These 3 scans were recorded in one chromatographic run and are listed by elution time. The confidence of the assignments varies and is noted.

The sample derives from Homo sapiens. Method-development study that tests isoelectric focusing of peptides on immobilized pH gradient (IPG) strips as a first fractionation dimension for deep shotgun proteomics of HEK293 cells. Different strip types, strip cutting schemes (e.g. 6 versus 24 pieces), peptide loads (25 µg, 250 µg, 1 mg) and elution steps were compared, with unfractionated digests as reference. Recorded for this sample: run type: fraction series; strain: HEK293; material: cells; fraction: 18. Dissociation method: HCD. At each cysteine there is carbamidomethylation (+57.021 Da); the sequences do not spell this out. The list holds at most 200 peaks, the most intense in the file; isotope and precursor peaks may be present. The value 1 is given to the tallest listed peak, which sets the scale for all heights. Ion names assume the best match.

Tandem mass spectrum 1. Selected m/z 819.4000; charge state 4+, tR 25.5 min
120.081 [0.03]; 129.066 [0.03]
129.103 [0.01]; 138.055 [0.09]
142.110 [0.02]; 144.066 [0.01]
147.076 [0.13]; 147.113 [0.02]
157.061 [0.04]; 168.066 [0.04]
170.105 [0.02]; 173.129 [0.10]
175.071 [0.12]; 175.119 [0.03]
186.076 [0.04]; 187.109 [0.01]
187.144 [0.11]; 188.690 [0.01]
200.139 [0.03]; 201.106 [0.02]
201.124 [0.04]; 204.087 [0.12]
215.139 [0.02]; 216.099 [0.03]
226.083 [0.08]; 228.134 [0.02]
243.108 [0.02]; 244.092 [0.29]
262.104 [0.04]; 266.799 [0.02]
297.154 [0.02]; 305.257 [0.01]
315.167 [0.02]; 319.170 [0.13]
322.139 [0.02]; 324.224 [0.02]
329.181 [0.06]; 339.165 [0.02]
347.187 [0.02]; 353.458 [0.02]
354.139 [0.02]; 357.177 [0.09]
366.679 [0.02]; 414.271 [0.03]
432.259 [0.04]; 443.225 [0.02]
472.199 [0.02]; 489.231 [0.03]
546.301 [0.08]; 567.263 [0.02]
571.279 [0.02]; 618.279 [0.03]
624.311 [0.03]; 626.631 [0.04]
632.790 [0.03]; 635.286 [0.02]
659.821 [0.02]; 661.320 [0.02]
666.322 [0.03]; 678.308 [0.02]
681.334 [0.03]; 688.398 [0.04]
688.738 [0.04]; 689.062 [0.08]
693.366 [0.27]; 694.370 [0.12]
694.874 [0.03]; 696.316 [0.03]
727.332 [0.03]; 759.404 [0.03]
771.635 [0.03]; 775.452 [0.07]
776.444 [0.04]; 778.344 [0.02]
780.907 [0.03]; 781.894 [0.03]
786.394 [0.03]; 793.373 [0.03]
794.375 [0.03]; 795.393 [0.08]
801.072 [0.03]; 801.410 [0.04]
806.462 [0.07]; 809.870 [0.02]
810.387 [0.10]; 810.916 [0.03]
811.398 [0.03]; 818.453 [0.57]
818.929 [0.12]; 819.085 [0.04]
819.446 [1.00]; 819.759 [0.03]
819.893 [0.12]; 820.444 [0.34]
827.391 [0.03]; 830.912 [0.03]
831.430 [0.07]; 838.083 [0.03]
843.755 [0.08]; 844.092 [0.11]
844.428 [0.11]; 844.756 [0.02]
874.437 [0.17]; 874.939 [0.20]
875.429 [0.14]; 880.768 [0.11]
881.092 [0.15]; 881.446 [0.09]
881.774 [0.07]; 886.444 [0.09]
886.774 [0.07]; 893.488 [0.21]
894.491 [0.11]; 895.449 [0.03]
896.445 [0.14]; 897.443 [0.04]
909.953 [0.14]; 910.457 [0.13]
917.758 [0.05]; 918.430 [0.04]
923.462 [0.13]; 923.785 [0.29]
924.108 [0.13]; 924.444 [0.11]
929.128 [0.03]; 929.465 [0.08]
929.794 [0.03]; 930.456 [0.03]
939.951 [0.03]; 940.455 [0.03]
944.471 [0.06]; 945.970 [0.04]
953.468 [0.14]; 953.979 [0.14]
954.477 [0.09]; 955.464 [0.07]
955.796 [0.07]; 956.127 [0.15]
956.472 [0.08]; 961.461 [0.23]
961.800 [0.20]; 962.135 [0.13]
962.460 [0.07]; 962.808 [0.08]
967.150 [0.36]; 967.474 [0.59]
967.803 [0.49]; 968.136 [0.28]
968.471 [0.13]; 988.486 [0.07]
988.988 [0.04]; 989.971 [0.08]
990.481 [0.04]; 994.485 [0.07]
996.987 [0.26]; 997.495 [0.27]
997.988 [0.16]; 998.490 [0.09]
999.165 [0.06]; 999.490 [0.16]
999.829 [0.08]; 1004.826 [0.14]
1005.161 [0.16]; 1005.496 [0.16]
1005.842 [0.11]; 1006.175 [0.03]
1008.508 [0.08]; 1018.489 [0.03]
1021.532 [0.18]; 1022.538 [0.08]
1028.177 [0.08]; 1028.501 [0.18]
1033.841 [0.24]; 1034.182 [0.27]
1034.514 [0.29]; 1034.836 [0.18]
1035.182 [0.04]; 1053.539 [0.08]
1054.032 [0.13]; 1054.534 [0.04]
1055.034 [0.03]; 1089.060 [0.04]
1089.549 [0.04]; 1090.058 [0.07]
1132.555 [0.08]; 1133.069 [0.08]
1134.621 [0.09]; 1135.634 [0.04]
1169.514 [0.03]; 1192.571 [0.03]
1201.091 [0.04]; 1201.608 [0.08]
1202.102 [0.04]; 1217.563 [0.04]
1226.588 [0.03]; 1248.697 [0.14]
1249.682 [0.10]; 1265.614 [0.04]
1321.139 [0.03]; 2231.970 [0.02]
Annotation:
175.119	y1 +R
319.170	y3 +GS
432.259	y4 +I
546.301	y5 +N
693.366	y6 +F
347.187	y6(2+)
806.462	y7 +I
893.488	y8 +S
1021.532	y9 +Q
1134.621	y10 +L
830.912	y15(2+)
874.437	y16(2+) +S
909.953	y17(2+) +A
953.468	y18(2+) +S
996.987	y19(2+) +S
1053.539	y20(2+) +L
1089.060	y21(2+) +A
1132.555	y22(2+) +S
1201.091	y23(2+) +H
801.072	y23(3+)
843.755	y25(3+) +GA
886.444	y26(3+) +Q
929.465	y27(3+) +Q(deam)
175.071	b2 +SS
262.104	b3 +S
489.231	b5 +LN
618.279	b6 +Q(deam)
1169.514	b12
944.471	y18-H2O(2+)
988.486	y19-NH3(2+)
1192.571	y23-NH3(2+)
157.061	b2-H2O
244.092	b3-H2O
357.177	b4-H2O
472.199	b5-NH3
632.790	b13-H2O(2+)
147.076	a2
297.154	int. SLN-H2O
315.167	int. SLN
329.181	int. LQS
443.225	int. NLQS
120.081	immonium F
694.370	y6 iso1
801.410	y23(3+) iso1
844.092	y25(3+) iso1
844.428	y25(3+) iso2
844.756	y25(3+) iso3
874.939	y16(2+) iso1
886.774	y26(3+) iso1
894.491	y8 iso1
910.457	y17(2+) iso1
929.794	y27(3+) iso1
988.988	y19-NH3(2+) iso1
997.495	y19(2+) iso1
997.988	y19(2+) iso2
998.490	y19(2+) iso3
1022.538	y9 iso1
1054.032	y20(2+) iso1
1054.534	y20(2+) iso2
1055.034	y20(2+) iso3
1135.634	y10 iso1
ID: SSSLNQ(deam)QGAHSALSSASTSSHNLQSIFNIGSR
ID confidence: uncertain, 50%
Other contenders: SSSLNQQ(deam)GAHSALSSASTSSHNLQSIFNIGSR [outside chance, 20%]; SSSLNQQGAHSALSSASTSSHNLQSIFNIGSR via the M+1 peak [outside chance, 20%]; SSSLN(deam)QQGAHSALSSASTSSHNLQSIFNIGSR [outside chance, 10%]

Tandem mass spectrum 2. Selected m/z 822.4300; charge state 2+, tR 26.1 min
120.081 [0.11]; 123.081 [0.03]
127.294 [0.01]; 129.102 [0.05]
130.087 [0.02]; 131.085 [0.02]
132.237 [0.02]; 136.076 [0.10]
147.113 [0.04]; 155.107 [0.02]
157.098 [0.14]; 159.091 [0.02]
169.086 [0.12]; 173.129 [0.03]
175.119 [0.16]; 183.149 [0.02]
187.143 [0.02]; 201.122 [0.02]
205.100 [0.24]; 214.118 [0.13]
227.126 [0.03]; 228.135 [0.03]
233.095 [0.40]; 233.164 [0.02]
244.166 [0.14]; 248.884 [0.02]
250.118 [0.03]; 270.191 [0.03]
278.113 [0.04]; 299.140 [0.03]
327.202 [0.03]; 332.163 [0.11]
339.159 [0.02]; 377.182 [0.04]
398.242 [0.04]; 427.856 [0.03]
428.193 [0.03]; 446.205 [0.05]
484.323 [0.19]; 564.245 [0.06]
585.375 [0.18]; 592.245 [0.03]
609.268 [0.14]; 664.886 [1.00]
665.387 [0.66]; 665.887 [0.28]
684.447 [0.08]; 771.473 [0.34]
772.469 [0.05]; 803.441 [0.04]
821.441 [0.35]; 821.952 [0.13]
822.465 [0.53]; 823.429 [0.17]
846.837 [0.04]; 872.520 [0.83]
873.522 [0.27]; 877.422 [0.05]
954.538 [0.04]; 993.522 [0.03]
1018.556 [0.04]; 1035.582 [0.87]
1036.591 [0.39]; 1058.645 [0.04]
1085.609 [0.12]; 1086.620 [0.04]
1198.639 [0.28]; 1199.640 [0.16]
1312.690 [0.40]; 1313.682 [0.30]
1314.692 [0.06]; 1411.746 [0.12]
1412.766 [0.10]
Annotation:
175.119	y1 +R
484.323	y4 +PVL
585.375	y5 +T
684.447	y6 +V
771.473	y7 +S
872.520	y8 +T
1035.582	y9 +Y
1198.639	y10 +Y
1312.690	y11 +N
1411.746	y12 +V
233.095	b2 +TM
332.163	b3 +V
446.205	b4 +N
609.268	b5 +Y
270.191	y2-H2O
1018.556	y9-NH3
428.193	b4-H2O
592.245	b5-NH3
205.100	a2
173.129	int. VT-CO
201.122	int. VT
214.118	int. VN
250.118	int. NY-CO
278.113	int. NY
377.182	int. VNY
136.076	immonium Y
772.469	y7 iso1
873.522	y8 iso1
1036.591	y9 iso1
1199.640	y10 iso1
ID: TMVNYYTSVTPVLR
ID confidence: secure, 99%
Molecular formula: C74H118N18O22S
Precursor error: +4.0 ppm
Intensity explained: 53%
Bonds covered: 10 of 13

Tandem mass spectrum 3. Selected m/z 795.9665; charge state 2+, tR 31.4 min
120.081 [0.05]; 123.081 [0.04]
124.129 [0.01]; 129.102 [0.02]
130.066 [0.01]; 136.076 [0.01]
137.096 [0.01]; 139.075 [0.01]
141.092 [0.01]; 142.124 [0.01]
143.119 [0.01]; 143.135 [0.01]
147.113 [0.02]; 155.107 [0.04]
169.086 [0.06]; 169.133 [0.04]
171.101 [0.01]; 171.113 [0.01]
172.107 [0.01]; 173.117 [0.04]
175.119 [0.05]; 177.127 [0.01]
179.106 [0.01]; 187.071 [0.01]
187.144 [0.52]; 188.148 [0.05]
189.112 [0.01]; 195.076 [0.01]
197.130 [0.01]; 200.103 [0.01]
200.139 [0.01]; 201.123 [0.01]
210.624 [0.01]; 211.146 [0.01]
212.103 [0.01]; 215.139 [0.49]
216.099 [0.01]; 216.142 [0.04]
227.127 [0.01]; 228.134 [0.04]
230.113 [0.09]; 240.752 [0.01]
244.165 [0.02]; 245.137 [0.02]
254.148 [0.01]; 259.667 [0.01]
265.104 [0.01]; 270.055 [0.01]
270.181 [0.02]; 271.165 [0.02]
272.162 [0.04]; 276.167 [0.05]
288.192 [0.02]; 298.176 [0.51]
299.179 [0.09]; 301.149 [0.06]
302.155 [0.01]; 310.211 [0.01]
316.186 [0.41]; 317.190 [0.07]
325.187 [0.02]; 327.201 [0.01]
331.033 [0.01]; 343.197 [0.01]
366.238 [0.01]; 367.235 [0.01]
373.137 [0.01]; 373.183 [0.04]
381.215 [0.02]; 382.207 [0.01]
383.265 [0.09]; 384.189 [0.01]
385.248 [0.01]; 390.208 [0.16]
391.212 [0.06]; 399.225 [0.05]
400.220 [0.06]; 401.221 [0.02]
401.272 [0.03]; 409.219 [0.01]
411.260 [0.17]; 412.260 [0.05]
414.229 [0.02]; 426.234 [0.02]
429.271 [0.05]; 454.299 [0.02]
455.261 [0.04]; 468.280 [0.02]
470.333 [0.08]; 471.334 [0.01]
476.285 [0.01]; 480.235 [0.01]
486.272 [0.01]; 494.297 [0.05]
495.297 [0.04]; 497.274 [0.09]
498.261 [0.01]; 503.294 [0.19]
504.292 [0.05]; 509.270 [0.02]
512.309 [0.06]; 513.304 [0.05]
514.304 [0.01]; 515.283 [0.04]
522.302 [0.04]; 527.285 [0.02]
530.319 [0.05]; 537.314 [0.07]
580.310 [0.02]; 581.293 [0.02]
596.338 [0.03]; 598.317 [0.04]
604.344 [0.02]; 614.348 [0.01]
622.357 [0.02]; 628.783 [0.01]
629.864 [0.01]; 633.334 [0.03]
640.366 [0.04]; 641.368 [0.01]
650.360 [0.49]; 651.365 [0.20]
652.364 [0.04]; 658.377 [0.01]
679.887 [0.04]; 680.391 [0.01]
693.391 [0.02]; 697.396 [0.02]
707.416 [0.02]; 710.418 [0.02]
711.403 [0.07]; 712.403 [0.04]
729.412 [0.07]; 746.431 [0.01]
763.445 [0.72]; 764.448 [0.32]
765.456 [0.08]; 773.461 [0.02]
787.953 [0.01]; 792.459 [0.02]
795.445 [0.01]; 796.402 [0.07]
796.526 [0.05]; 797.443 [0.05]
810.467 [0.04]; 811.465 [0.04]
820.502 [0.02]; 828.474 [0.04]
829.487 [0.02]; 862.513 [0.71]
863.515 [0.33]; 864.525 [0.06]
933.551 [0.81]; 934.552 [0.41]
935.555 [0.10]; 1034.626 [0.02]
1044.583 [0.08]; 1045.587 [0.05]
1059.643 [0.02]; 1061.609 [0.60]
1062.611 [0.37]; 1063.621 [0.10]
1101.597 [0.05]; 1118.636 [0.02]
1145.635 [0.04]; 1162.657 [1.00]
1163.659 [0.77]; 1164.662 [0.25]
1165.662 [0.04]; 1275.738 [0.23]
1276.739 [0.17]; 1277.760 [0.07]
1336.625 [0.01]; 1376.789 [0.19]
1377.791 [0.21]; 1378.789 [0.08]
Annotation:
175.119	y1 +R
276.167	y2 +T
390.208	y3 +N
503.294	y4 +L
650.360	y5 +F
763.445	y6 +I
862.513	y7 +V
933.551	y8 +A
1061.609	y9 +Q
1162.657	y10 +T
1275.738	y11 +I
1376.789	y12 +T
215.139	b2 +TL
316.186	b3 +T
429.271	b4 +I
530.319	b5 +T
658.377	b6 +Q
729.412	b7 +A
828.474	b8 +V
373.183	y3-NH3
486.272	y4-NH3
633.334	y5-NH3
1044.583	y9-NH3
522.302	y9-H2O(2+)
1145.635	y10-NH3
629.864	y11-NH3(2+)
679.887	y12-H2O(2+)
197.130	b2-H2O
298.176	b3-H2O
411.260	b4-H2O
512.309	b5-H2O
640.366	b6-H2O
711.403	b7-H2O
810.467	b8-H2O
187.144	a2
288.192	a3
401.272	a4
143.119	int. AV-CO
171.113	int. AV
172.107	int. QA-CO
200.103	int. QA
200.139	int. LN-CO
212.103	int. TQ-H2O
216.099	int. NT
228.134	int. LN
230.113	int. TQ
301.149	int. TQA
325.187	int. ITQ-H2O
343.197	int. ITQ
400.220	int. TQAV
120.081	immonium F
188.148	a2 iso1
216.142	b2 iso1
299.179	b3-H2O iso1
302.155	int. TQA iso1
317.190	b3 iso1
391.212	y3 iso1
401.221	int. TQAV iso1
412.260	b4-H2O iso1
641.368	b6-H2O iso1
651.365	y5 iso1
652.364	y5 iso2
680.391	y12-H2O(2+) iso1
712.403	b7-H2O iso1
764.448	y6 iso1
765.456	y6 iso2
811.465	b8-H2O iso1
863.515	y7 iso1
864.525	y7 iso2
934.552	y8 iso1
935.555	y8 iso2
1045.587	y9-NH3 iso1
1062.611	y9 iso1
1063.621	y9 iso2
1163.659	y10 iso1
1164.662	y10 iso2
1165.662	y10 iso3
1276.739	y11 iso1
1377.791	y12 iso1
1378.789	y12 iso2
ID: TLTITQAVIFLNTR
ID confidence: uncertain, 50%
Other contenders: TLTITQAVIFINTR [uncertain, 50%]